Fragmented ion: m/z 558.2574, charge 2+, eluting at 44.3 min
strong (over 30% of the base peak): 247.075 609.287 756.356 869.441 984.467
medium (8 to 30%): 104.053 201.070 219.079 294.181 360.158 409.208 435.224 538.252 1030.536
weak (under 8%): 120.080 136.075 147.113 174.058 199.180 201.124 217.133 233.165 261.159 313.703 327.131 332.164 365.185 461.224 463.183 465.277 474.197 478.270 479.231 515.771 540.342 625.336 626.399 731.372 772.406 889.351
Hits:
#1 MDIFAEDFK (0.99)
PTMs: none | Chemical formula: C51H74N10O16S | Monoisotopic mass: 1114.5005 Da | Cleavages seen: 8 of 8 | Order taken from the database: none
Interpreted peaks: 104.053 (immonium M), 120.080 (immonium F), 147.113 (y1+), 219.079 (a2+), 233.165 (int. IF-CO), 247.075 (b2+), 261.159 (int. IF), 294.181 (y2+), 332.164 (a3+), 360.158 (b3+), 409.208 (y3+), 435.224 (y7++), 463.183 (int. FAED), 538.252 (y4+), 609.287 (y5+), 756.356 (y6+), 869.441 (y7+), 984.467 (y8+)

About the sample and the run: Conditions of this sample: run type: standard. Fragmentation was carried out by HCD. The peptides are synthetic standards.